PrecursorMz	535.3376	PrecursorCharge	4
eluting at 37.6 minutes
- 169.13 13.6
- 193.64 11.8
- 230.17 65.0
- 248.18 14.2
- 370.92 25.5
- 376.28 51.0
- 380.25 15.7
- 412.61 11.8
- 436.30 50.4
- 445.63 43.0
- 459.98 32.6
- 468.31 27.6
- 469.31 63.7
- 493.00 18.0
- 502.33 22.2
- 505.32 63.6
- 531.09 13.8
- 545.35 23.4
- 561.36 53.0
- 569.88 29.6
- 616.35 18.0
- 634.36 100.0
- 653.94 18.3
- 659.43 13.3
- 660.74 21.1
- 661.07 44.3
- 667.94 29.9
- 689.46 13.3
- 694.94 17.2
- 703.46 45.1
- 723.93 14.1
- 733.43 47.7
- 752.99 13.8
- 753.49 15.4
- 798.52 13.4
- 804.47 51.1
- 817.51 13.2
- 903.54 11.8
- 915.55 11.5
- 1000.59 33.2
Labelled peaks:
193.64,b1²⁺
230.17,whole tag
376.28,y1
380.25,b6³⁺
412.61,b7³⁺
445.63,b8³⁺
468.31,b2-NH3
469.31,b9³⁺
502.33,b10³⁺
505.32,y2
531.09,parent-NH3⁴⁺
545.35,b11³⁺
561.36,b6-NH3²⁺
569.88,b6²⁺
616.35,y3-H2O
634.36,y3
659.43,b8-NH3²⁺
667.94,b8²⁺
694.94,b9-NH3²⁺
703.46,b9²⁺
733.43,y4
752.99,b10²⁺
753.49,b10²⁺ isotope
804.47,y5
817.51,b11²⁺
903.54,y6
1000.59,y7
Top hit: [TMT6plex]-RVPQAK[TMT6plex]PVAVEEK[TMT6plex]
P(correct): 99%
PTMs: a TMT 6/10/11-plex tag on the N-terminus, a TMT 6/10/11-plex tag on K6 and a TMT 6/10/11-plex tag on K13; Chemical formula: C88[13C]12H171N22[15N]3O25; Theoretical neutral mass: 2137.3192 Da; Explained intensity: 76%; Bond coverage: 8 of 12; Precursor neutral mass: 2137.321 Da

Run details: In terms of species, the sample is from Cricetulus griseus. RIPA lysis, DTT/iodoacetamide, SP3 cleanup, on-bead trypsin digestion, TMT10plex labelling, pooling, basic reversed-phase fractionation into 24 fractions; nanoLC C18 90 min gradient, Orbitrap Fusion Lumos, data-dependent top-15 HCD MS2. Conditions of this sample: tmt channels: CHO-K1-IgG cells, CHL-YN-IgG cells, lung tissue (triplicates); fraction: 12. Proteolytic enzyme: trypsin. Note that the data were acquired on Orbitrap Fusion Lumos with HCD fragmentation.